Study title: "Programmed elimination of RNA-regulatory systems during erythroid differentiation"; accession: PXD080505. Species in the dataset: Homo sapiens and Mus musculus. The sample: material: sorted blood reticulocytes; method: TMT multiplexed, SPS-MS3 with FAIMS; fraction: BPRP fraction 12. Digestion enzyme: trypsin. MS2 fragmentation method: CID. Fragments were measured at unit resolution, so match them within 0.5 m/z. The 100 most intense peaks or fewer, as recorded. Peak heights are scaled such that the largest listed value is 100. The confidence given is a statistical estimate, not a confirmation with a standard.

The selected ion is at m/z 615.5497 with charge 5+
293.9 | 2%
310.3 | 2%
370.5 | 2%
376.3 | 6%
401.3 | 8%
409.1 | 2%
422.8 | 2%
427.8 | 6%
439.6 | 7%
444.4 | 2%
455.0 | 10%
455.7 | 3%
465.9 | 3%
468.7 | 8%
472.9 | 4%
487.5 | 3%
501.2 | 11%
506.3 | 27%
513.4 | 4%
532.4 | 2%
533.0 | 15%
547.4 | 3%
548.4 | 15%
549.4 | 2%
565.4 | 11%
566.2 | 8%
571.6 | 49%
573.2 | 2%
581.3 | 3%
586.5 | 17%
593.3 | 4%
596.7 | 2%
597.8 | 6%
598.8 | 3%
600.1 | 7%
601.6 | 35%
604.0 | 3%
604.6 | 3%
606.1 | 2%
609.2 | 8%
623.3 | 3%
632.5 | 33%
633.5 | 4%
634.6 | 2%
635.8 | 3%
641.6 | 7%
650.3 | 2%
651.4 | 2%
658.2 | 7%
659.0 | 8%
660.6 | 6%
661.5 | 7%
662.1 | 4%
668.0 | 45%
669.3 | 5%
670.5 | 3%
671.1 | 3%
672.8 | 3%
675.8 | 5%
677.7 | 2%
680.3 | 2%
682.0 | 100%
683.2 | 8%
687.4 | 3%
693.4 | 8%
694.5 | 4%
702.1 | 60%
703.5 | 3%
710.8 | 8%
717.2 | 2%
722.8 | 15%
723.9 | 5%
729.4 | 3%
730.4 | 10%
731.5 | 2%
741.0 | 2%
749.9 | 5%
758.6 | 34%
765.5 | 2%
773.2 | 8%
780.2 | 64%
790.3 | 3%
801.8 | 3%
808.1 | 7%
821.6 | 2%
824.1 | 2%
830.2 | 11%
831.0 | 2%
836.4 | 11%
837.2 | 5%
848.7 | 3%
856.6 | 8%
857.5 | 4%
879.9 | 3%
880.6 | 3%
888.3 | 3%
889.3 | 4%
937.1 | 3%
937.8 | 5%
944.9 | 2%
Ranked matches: {"(tmt)-GLLSSAEGEPAVPVLSNHRPPQPLK(tmt), carrying a sodium ion in place of a proton (+21.982 Da) at an undetermined site": "fairly high"}
Organism: Mus musculus; Precursor neutral mass: 3072.712 Da
Interpreted peaks:
376.3,y_1
455.0,y_6++
513.4,b_3
548.4,b_9++
571.6,y_13+++
586.5,y_3
601.6,y_8++
632.5,b_11++
682.0,b_12++
687.4,b_5
702.1,y_10++
710.8,y_17+++
722.8,b_19+++
730.4,b_13++
758.6,b_6 or y_11++
773.2,y_19+++
780.2,b_14++
830.2,b_22+++
836.4,b_15++
856.6,y_13++